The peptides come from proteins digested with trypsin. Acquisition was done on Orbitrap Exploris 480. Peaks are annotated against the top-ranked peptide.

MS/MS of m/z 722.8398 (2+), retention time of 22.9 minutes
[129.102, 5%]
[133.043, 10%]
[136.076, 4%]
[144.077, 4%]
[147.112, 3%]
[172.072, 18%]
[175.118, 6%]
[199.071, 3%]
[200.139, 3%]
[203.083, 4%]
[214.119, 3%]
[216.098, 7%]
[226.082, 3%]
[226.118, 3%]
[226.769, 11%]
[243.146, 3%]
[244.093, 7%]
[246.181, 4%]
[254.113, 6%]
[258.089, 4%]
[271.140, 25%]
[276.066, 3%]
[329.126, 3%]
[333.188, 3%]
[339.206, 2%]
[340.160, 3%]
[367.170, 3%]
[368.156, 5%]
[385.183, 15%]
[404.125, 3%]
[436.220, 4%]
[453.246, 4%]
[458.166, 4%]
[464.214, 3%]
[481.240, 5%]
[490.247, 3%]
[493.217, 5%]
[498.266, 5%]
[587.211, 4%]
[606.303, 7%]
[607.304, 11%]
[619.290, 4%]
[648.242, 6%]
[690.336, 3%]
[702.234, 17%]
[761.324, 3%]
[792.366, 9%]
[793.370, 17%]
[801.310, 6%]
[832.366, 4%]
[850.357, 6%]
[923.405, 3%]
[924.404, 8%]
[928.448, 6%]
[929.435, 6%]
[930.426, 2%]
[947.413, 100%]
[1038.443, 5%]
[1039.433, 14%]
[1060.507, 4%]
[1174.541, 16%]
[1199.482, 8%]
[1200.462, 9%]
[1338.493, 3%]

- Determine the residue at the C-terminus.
  Lysine (K)

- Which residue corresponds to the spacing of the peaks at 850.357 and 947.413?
  The peaks are 97.056 apart, matching proline (P) with residue mass 97.053.

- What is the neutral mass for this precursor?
  The value is 1443.665 Da, the product of (m/z − 1.00728) and 2.

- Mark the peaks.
  y1-H2O 129.102, imm(C(cam)) 133.043, a2 144.077, y1 147.112, b2 172.072, int VN 214.119, a3 243.146, y2 246.181, b3-NH3 254.113, int PC[Carbamidomethyl] 258.089, b3 271.140, int PC[Carbamidomethyl]A 329.126, b4-H2O 367.170, b4-NH3 368.156, b4 385.183, b5-NH3 481.240, y4 490.247, b5 498.266, int PC[Carbamidomethyl]AEE 587.211, y5 619.290, y6 690.336, y7 850.357, y8 947.413, y9 1060.507, y10 1174.541

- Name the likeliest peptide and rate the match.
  {"NGVNIPC[Carbamidomethyl]AEEDVK": "99%"}

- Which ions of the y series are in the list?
  y1, y2, y4, y5, y6, y7, y8, y9 and y10.

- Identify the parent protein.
  Snake venom metalloproteinase (A0A1L8D691, Bothrops atrox), residues 544 to 556.

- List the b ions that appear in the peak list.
  b2, b3, b4 and b5.

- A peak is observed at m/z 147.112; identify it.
  m/z 147.112 is labelled y1, which refers to the last residue (K), charge 1+.